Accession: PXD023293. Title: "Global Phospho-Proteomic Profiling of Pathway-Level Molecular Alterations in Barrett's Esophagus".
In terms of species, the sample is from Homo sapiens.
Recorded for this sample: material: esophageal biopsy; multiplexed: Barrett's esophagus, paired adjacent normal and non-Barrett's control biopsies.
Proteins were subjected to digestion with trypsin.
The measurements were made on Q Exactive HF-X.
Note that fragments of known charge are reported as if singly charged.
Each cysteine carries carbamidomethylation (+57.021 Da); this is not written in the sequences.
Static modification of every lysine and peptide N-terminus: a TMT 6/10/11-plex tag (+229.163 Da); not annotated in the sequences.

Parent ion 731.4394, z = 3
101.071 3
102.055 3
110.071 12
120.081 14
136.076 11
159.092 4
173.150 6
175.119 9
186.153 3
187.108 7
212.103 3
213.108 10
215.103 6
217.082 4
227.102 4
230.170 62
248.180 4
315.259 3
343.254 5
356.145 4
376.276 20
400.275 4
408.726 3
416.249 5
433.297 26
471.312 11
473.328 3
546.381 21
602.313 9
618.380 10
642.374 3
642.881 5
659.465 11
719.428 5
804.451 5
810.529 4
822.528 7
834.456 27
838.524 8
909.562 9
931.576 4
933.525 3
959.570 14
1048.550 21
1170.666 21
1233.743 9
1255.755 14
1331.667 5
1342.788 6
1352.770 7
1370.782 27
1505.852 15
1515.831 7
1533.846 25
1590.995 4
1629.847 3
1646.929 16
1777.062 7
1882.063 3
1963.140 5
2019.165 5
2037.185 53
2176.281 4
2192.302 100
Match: WGEKPNLSYIIGK (99%)
Molecular formula: C95[13C]12H169N20[15N]3O25 | Calculated mass: 2191.2974 Da | Mass error: -0.5 ppm | Explained intensity: 61% | Bond coverage: 10 of 12 | Protein match: Complement C3 (C3, P01024) | Location: 1612-1624 | Species: Homo sapiens | Precursor neutral mass: 2191.296 Da | Stretches of unproven order: G2-E3, P5-N6
Assignments: 102.055 [E immonium], 136.076 [Y immonium], 159.092 [W immonium], 230.170 [tag ion], 376.276 [y1+], 416.249 [b1+], 433.297 [y2+], 546.381 [y3+], 602.313 [b3+], 642.374 [b7++], 642.881 [b7++ M+1], 659.465 [y4+], 822.528 [y5+], 909.562 [y6+], 931.576 [a4+], 959.570 [b4+], 1170.666 [b6+], 1233.743 [y9+], 1342.788 [a8+], 1352.770 [b8-H2O+], 1370.782 [b8+], 1505.852 [a9+], 1515.831 [b9-H2O+], 1533.846 [b9+], 1590.995 [y10+], 1646.929 [b10+], 1777.062 [y12+], 2192.302 [precursor+]